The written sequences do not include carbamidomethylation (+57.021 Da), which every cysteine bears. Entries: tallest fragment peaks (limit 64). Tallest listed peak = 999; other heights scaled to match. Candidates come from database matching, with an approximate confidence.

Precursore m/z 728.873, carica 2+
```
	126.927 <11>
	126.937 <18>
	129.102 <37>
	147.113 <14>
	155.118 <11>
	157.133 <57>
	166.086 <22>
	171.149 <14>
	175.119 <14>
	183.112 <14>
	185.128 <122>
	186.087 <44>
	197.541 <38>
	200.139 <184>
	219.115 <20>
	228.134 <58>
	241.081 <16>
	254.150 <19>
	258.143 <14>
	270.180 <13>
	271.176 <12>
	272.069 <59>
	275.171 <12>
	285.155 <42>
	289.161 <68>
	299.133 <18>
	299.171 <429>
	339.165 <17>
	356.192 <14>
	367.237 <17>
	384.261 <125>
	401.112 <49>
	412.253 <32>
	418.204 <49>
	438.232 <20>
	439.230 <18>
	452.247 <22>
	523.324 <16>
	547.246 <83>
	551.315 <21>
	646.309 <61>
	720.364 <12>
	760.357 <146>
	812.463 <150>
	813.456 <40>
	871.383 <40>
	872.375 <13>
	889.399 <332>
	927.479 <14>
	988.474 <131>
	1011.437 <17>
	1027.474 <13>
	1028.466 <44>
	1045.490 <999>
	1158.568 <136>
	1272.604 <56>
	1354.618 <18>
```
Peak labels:
y1	175.119
y2	289.161
y3	418.204
y4	547.246
y5	646.309
y6	760.357
y7	889.399
y8	988.474
y9	1045.490
y10	1158.568
y11	1272.604
b2	185.128
b3	299.171
b4	412.253
y7-18	871.383
y7-17	872.375
y9-18	1027.474
y9-17	1028.466
b5-17	452.247
b6-17	551.315
a2	157.133
a3	271.176
a4	384.261
precursor-17^2	720.364
internal-AN	186.087
internal-NI-28	200.139
internal-NI	228.134
internal-IGV	270.180
internal-NIG	285.155
internal-ANIG	356.192
Candidates:
  LANIGVENVEENR: firm
Elemental formula: C60H101N19O23
Theoretical neutral mass: 1455.7318 Da
Intensity explained: 83%
Bonds covered: 11 of 12
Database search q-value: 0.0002
Residues whose order the peaks leave open: L1-A2

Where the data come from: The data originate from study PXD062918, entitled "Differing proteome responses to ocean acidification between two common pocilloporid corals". The sample originates from Stylophora pistillata. Proteins were cut into peptides with trypsin. Fragmentation: HCD.